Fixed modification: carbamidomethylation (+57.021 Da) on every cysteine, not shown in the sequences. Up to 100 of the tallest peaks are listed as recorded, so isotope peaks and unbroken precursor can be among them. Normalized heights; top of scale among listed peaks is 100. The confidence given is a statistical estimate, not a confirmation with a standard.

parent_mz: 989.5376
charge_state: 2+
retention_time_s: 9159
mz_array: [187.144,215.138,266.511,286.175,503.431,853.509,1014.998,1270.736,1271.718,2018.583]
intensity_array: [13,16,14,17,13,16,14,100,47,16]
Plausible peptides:
#1 TLAYCVPVVQSLQALTSK (confidence 60%)
#2 another sequence or form (confidence 40%)
Observed mass: 1977.061 Da
Fragment assignments: a2+ (187.144) | b2+ (215.138) | b3+ (286.175) | y12+ (1270.736)

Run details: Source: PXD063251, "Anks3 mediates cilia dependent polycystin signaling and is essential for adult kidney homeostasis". The analysed material came from Mus musculus. Sample details: strain: Pkd1 flox/flox; Pax8rtTA; TetOCre; material: primary kidney cell culture; extract: anti-Anks3 immunoprecipitate, 75 kDa gel band. The protease here was trypsin. MS instrument: Q Exactive Plus.